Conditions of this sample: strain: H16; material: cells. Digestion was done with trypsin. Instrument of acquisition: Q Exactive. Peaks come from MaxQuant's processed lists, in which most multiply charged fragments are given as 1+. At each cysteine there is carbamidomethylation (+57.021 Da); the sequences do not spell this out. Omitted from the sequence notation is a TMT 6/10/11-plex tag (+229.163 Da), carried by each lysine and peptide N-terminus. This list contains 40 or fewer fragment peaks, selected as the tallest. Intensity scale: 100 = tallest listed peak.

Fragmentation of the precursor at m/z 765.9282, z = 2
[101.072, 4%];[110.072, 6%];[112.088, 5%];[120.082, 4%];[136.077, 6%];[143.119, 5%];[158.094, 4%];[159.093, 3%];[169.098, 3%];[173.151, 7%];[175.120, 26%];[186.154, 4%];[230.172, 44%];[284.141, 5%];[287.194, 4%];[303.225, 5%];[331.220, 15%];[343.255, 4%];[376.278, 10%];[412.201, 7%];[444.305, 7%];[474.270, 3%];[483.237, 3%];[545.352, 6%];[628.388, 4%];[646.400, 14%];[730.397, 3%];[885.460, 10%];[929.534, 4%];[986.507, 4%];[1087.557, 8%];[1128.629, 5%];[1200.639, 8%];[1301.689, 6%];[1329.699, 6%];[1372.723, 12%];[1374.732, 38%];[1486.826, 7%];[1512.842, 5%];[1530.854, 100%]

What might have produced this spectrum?
TLTTPWQAVER
Estimated probability: 99%

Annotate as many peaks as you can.
1530.854 precursor+; 230.172 whole tag; 175.120 y1+; 331.220 b1+; 646.400 b4+; 885.460 y7+; 1200.639 y10+; 1087.557 y9+; 412.201 internal PWQ; 444.305 b2+; 545.352 b3+; 1128.629 b8+; 112.088 R-NH3 immonium; 303.225 a1+; 101.072 Q immonium; 929.534 b6+; 628.388 b4-H2O+; 158.094 y1-NH3+; 986.507 y8+; 159.093 W immonium; 483.237 internal PWQA; 474.270 y4+

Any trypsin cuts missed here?
No.

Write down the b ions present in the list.
b1, b2, b3, b4, b6 and b8.

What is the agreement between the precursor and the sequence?
Error +0.9 ppm vs. calculated m/z 765.9275.